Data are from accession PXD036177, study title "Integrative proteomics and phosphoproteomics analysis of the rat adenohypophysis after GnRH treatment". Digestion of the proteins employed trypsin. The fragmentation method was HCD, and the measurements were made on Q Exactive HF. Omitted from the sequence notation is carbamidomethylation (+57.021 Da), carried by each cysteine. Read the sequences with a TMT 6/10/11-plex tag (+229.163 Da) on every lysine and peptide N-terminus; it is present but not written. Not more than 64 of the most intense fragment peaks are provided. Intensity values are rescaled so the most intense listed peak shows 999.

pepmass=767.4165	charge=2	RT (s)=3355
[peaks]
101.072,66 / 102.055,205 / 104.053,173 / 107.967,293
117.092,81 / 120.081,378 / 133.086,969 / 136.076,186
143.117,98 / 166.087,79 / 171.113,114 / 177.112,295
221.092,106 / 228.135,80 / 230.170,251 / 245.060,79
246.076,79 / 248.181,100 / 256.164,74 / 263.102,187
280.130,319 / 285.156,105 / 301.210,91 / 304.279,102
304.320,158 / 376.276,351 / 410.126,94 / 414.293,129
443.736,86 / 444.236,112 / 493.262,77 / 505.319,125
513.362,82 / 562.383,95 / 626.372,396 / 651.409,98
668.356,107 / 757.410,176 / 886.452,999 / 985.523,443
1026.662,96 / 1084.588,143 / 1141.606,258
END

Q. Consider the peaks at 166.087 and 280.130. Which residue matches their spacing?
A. Gap: 114.043 | Match: asparagine (N) | Residue mass: 114.043

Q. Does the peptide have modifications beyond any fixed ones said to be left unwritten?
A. None.

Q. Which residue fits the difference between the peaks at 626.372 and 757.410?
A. Taking the difference yields 131.038, in agreement with methionine (M), residue mass 131.040.

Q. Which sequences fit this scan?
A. ALPDMEVVGLNF, probability 99%

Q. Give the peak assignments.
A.
mz,ion
166.087,y1
280.130,y2
301.210,b1
414.293,b2
626.372,b4
757.410,b5
886.452,b6
985.523,b7
1084.588,b8
1141.606,b9
263.102,y2-NH3
143.117,internal-GL-CO
171.113,internal-GL
228.135,internal-LN
256.164,internal-VVG
285.156,internal-GLN
102.055,E immonium
104.053,M immonium
120.081,F immonium
230.170,whole tag

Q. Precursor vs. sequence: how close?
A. Since the calculated m/z is 767.4129, the error works out to +4.8 ppm.

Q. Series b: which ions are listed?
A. b1, b2, b4, b5, b6, b7, b8 and b9.